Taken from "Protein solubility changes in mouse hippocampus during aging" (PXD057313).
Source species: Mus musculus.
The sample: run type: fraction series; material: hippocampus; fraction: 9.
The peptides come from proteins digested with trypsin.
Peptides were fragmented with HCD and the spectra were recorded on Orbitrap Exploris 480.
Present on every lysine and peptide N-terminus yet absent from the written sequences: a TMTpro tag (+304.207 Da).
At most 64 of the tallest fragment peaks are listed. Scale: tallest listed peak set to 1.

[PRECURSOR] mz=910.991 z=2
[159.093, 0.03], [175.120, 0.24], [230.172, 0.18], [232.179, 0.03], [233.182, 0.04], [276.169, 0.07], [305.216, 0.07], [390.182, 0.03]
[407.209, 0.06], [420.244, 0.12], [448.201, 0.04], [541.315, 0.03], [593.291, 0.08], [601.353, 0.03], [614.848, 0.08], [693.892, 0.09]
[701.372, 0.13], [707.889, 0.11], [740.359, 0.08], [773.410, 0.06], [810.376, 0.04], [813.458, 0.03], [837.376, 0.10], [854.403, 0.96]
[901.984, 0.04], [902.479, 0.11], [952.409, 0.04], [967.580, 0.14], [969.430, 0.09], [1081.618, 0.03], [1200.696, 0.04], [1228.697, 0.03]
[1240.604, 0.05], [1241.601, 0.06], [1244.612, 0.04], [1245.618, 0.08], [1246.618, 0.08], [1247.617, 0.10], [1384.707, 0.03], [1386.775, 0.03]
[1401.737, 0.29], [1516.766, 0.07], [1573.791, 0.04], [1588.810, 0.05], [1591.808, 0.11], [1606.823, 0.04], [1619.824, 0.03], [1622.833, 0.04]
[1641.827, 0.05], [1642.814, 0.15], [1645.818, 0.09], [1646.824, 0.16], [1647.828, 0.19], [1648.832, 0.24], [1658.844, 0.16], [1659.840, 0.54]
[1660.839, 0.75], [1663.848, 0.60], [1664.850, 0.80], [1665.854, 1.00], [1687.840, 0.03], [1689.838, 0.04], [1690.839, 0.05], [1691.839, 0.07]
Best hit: DKDNFWMTR, probability 99%
Share of listed intensity explained: 34%
Cleavages seen: 8 of 8
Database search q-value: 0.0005
Protein's organism: Mus musculus
Observed mass: 1819.967 Da
Order not shown by the fragments: none
Marked peaks: 175.12: y1 +R | 276.17: y2 +T | 407.21: y3 +M | 593.29: y4 +W | 740.36: y5 +F | 854.40: y6 +N | 969.43: y7 +D | 1401.74: y8 +K | 701.37: y8^2 | 420.24: b1 +D | 967.58: b3 +KD | 1081.62: b4 +N | 541.32: b4^2 | 1228.70: b5 +F | 614.85: b5^2 | 707.89: b6^2 +W | 773.41: b7^2 +M | 390.18: y3-NH3 | 837.38: y6-NH3 | 952.41: y7-NH3 | 1384.71: y8-NH3 | 1200.70: a5 | 901.98: precursor-H2O^2 | 902.48: precursor-NH3^2 | 448.20: NFW internal | 159.09: immonium W | 305.22: tag ion